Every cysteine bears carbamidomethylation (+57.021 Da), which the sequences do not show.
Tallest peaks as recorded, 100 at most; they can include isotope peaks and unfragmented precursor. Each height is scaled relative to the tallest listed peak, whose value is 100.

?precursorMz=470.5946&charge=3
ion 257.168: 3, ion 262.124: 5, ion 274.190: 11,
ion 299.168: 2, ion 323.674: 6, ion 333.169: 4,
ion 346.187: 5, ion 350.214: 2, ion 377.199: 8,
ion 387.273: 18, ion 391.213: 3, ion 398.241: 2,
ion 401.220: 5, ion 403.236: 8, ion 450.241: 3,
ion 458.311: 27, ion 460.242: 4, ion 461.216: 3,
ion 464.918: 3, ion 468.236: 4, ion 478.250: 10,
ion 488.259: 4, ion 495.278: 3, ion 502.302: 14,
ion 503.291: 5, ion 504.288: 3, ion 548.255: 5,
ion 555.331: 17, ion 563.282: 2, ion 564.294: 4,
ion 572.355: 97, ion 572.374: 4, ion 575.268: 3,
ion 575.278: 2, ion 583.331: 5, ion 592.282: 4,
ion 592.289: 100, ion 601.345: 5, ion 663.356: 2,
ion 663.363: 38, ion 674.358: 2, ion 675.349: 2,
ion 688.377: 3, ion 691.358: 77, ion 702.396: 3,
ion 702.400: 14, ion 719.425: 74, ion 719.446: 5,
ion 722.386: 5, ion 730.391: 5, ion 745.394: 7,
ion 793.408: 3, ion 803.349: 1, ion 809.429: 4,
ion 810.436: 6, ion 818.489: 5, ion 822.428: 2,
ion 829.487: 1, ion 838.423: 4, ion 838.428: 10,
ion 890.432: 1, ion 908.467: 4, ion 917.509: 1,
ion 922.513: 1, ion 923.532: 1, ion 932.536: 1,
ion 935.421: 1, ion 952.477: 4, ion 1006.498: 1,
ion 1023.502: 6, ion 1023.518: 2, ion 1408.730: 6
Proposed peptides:
1. RGYTNVFNALVR (firm, 99%)
Modified residues: none | Formula: C63H100N20O17 | Monoisotopic mass: 1408.7575 Da | Precursor mass error: +3.1 ppm | Intensity explained: 61% | Bonds covered: 8 of 11 | Neutral mass: 1408.762 Da | Order not shown by the fragments: R1-Y3, V11-R12
Labelled peaks:
274.19 → y2
346.19 → b6++
377.20 → b3
387.27 → y3
398.24 → internal-NALV
458.31 → y4
460.24 → b4-H2O
461.22 → b4-NH3
464.92 → precursor-NH3+++
478.25 → b4
555.33 → y5-NH3
564.29 → a5
572.36 → y5
575.27 → b5-NH3
592.28 → b5
663.36 → a6
691.36 → b6
702.40 → y6-NH3
719.43 → y6
810.44 → a7
818.49 → y7
838.42 → b7
932.54 → y8
952.48 → b8
1006.50 → b9-NH3
1023.50 → b9

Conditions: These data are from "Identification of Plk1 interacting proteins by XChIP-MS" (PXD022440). The specimen is from Xenopus laevis. Sample details: material: chromatin immunoprecipitate from sperm nuclei replicated in egg extract; extract: formaldehyde cross-linked chromatin immunoprecipitation, in-gel tryptic digest. Proteolysis: trypsin. Instrument: TripleTOF 4600.